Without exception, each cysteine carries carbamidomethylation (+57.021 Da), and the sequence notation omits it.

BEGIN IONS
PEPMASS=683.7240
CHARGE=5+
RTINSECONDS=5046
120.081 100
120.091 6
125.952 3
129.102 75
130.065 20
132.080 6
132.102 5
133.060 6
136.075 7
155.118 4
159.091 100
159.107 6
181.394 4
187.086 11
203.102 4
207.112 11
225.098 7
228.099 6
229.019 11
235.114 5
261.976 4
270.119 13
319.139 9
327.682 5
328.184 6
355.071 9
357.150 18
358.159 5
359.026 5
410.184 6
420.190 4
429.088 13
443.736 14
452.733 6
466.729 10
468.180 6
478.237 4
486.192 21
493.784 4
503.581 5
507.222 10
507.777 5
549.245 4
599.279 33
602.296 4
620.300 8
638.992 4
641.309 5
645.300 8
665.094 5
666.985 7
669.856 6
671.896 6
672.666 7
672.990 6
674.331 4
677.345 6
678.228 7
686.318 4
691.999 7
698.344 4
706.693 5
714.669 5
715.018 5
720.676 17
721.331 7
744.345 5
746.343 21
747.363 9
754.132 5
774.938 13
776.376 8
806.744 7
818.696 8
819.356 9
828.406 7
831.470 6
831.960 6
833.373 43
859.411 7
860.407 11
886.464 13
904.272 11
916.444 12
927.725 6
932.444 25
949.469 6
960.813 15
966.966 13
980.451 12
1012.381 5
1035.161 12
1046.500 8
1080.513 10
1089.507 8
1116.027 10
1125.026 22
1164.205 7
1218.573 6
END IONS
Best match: KSACKEDIPSEKSEEITTGSAWFSFLESHN - 90%
Modifications: only the fixed ones
Formula: C148H224N38O53S
Share of listed intensity explained: 46%
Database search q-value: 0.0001
Source protein: Astrocytic phosphoprotein PEA-15 (PEA15, Q15121)
Measured neutral mass: 3413.584 Da
Explained peaks: {"y1": 133.06, "y2": 270.12, "y3": 357.15, "y4": 486.19, "y5": 599.28, "y6": 746.34, "y7": 833.37, "y8": 980.45, "b7": 819.36, "b7++": 410.18, "b8": 932.44, "b8++": 466.73, "b16++": 916.44, "b17++": 966.97, "b20++": 1089.51, "b21++": 1125.03, "y4-H2O": 468.18, "b6-H2O": 686.32, "b20-H2O++": 1080.51, "b21-H2O++": 1116.03, "int. TT": 203.10, "int. SH": 225.10, "int. EDI": 358.16, "Imm-F": 120.08, "Imm-W": 159.09}

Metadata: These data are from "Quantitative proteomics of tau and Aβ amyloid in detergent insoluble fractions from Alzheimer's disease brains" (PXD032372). The sample derives from Homo sapiens. Experimental condition: material: frontal cortex; clinical group: Alzheimer's disease. Proteolysis was carried out with Lys-N. Instrument: Orbitrap Eclipse; fragmentation: HCD.